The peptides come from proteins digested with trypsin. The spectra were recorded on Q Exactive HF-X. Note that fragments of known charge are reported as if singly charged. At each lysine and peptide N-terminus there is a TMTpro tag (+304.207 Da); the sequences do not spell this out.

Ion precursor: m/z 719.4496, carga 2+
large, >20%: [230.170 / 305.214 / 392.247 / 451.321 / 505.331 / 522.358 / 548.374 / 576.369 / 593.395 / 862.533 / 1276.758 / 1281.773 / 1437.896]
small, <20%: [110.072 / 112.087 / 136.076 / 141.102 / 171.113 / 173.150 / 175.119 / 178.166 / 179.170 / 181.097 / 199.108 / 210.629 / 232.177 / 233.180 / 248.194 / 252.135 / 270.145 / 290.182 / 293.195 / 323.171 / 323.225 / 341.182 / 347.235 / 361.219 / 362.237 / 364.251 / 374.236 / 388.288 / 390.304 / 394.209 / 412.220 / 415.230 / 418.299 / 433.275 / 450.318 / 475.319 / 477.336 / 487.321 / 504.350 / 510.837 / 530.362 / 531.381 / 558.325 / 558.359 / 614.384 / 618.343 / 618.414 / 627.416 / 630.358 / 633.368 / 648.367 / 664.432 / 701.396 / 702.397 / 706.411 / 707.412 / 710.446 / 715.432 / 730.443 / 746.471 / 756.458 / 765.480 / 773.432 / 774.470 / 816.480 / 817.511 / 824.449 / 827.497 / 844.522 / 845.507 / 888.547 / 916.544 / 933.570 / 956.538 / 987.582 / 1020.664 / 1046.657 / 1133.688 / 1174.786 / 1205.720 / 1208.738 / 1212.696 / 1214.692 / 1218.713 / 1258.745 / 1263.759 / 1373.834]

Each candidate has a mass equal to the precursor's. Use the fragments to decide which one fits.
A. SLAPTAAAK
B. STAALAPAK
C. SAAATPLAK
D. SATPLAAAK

The answer is SLAPTAAAK, option A.

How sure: 99%
Annotated peaks: 171.113 internal PT-CO, 181.097 internal PT-H2O, 199.108 internal PT, 252.135 internal APT-H2O, 270.145 internal APT, 305.214 tag ion, 341.182 internal APTA, 364.251 a1, 374.236 y5-H2O++, 392.247 b1, 412.220 internal PTAAA, 451.321 y1, 477.336 a2, 487.321 b2-H2O, 504.350 y2-H2O, 505.331 b2, 522.358 y2, 548.374 a3, 558.359 b3-H2O, 576.369 b3, 593.395 y3, 664.432 y4, 710.446 parent-H2O++, 746.471 a5, 756.458 b5-H2O, 765.480 y5, 774.470 b5, 817.511 a6, 827.497 b6-H2O, 844.522 y6-H2O, 845.507 b6, 862.533 y6, 888.547 a7, 916.544 b7, 933.570 y7, 987.582 b8, 1046.657 y8, 1437.896 parent